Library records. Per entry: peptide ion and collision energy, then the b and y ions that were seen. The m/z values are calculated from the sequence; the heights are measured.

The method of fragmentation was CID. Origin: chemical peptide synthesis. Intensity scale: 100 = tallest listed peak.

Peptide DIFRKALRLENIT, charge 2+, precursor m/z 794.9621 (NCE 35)
229.118,1%(b2) 233.150,1%(y2) 347.193,1%(y3) 366.214,1%(b6^2) 373.214,1%(y6^2)
376.187,1%(b3) 429.756,1%(y7^2) 465.274,1%(y8^2) 476.235,1%(y4) 500.806,5%(b8^2)
529.322,1%(y9^2) 532.288,5%(b4) 557.348,3%(b9^2) 607.372,1%(y10^2) 621.870,19%(b10^2)
660.383,4%(b5) 678.891,15%(b11^2) 680.907,3%(y11^2) 731.420,2%(b6) 735.433,9%(b12^2)
737.449,100%(y12^2) 745.420,10%(y6) 844.504,3%(b7) 858.504,3%(y7) 929.541,8%(y8)
1000.605,1%(b8) 1057.636,15%(y9) 1113.689,1%(b9) 1213.738,1%(y10) 1242.732,1%(b10)
1356.775,1%(b11) 1360.806,1%(y11)

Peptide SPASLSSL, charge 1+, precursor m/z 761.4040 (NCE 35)
219.134,1%(y2) 256.129,19%(b3) 306.166,11%(y3) 343.161,24%(b4) 419.250,8%(y4)
456.245,97%(b5) 506.282,28%(y5) 543.277,100%(b6) 577.319,35%(y6) 630.309,65%(b7)
674.372,10%(y7)

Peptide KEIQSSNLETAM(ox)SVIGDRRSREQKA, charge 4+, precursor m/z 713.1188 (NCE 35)
211.122,1%(y5^3) 218.150,1%(y2) 238.129,1%(y4^2) 240.133,4%(y6^3) 250.147,1%(b4^2)
258.145,2%(b2) 292.167,1%(y7^3) 316.180,1%(y5^2) 337.179,1%(b6^2) 344.200,15%(y8^3)
346.208,1%(y3) 371.229,4%(b3) 394.201,1%(b7^2) 401.550,1%(y10^3) 439.244,1%(y11^3)
450.743,2%(b8^2) 472.267,2%(y12^3) 475.251,1%(y4) 499.287,4%(b4) 501.278,2%(y13^3)
515.797,31%(y8^2) 550.290,3%(y14^3) 565.788,3%(b10^2) 573.310,4%(y9^2) 586.320,7%(b5)
601.307,4%(b11^2) 607.651,10%(y16^3) 631.352,1%(y5) 650.666,5%(y17^3) 658.363,4%(y11^2)
659.330,5%(b18^3) 673.352,3%(b6) 674.824,15%(b12^2) 688.360,18%(y18^3) 707.897,1%(y12^2)
718.340,1%(b13^2) 718.384,1%(y6) 726.375,2%(y19^3) 740.374,1%(b20^3) 751.413,3%(y13^2)
755.385,6%(y20^3) 767.875,2%(b14^2) 784.396,21%(y21^3) 787.394,7%(b7) 792.408,3%(b21^3)
824.417,1%(b15^2) 827.082,27%(y22^3) 835.422,9%(b22^3) 860.450,6%(y15^2) 864.777,58%(y23^3)
874.485,3%(y7) 878.108,10%(b23^3) 900.479,6%(b8) 907.791,100%(y24^3) 910.441,4%(b17^2)
910.973,16%(y16^2) 920.807,2%(b24^3) 975.495,3%(y17^2) 988.491,1%(b18^2) 1029.521,5%(b9)
1030.586,4%(y8) 1066.542,1%(b19^2) 1089.058,1%(y19^2) 1130.569,2%(b10) 1132.574,1%(y20^2)
1145.613,2%(y9) 1176.090,3%(y21^2) 1201.606,2%(b11) 1202.635,1%(y10) 1296.661,1%(y23^2)
1316.659,1%(b23^2) 1348.641,1%(b12) 1361.183,1%(y24^2) 1414.787,1%(y12) 1435.673,1%(b13)
1501.819,1%(y13) 1534.742,1%(b14) 1647.826,1%(b15) 1819.874,1%(b17) 1820.940,1%(y16)